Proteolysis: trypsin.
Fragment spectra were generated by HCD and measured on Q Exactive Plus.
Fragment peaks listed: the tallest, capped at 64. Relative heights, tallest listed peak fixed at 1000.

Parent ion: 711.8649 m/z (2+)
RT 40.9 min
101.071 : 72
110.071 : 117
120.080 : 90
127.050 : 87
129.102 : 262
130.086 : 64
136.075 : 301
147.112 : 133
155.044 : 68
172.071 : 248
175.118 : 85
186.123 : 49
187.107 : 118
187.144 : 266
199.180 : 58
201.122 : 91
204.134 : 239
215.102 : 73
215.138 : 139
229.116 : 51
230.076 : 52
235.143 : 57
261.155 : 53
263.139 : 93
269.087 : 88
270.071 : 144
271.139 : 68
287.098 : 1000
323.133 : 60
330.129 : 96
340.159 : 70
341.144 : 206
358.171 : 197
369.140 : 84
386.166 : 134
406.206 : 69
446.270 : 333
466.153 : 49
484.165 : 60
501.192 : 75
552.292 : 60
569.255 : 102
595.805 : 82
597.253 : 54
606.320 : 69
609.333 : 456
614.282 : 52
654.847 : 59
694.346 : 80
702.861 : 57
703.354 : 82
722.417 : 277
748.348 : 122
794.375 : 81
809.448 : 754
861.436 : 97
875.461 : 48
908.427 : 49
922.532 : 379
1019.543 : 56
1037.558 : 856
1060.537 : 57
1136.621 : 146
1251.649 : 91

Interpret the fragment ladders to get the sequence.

The 2+ precursor ion, m/z 711.8649, has neutral mass 1421.715 Da.

The y series is read from the C-terminus and starts from water plus a proton (19.018):
y1 147.112: +128.094 = K
y2 204.134: +57.022 = G
y ion 446.270: +242.136 = possibly E + L/I, or K + N
y ion 609.333: +163.063 = Y
y ion 722.417: +113.084 = L/I
y ion 809.448: +87.031 = S
y ion 922.532: +113.084 = L/I
y ion 1037.558: +115.026 = D
y ion 1136.621: +99.063 = V
y ion 1251.649: +115.028 = D
From the final y ion to the whole peptide (MH+): 171.07 = possibly G + N

b ions: N-terminus first, starting mass one proton (1.007):
b2 172.071: +171.064 = possibly G + N
b3 287.098: +115.027 = D
b4 386.166: +99.068 = V
b5 501.192: +115.026 = D
b6 614.282: +113.090 = L/I

From these steps alone: (171.064 Da)DVDLSLY(242.136 Da)GK. Each L may be isoleucine.

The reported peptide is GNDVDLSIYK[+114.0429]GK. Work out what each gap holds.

GN weighs 171.064, for the gap of 171.064.
K[+114.0429] weighs 242.138, for the gap of 242.136.
The peptide's calculated mass is 1421.715 Da.

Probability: 99%
Peak labels:
y1-18	129.10
y1-17	130.09
Y immonium	136.08
y1	147.11
b2-17	155.04
b2	172.07
y2-18	186.12
y2-17	187.11
internal LS	201.12
y2	204.13
internal DV	215.10
internal DL	229.12
internal ND	230.08
b3-18	269.09
b3-17	270.07
b3	287.10
internal DVD	330.13
a4	358.17
b4-17	369.14
b4	386.17
internal YK[+114.0429]	406.21
y3	446.27
b5-17	484.17
b5	501.19
b6-17	597.25
internal SIYK[+114.0429]	606.32
y4	609.33
b6	614.28
parent-18^2	702.86
parent-17^2	703.35
y5	722.42
y6	809.45
y7	922.53
y8-18	1019.54
y8	1037.56
y9	1136.62
y10	1251.65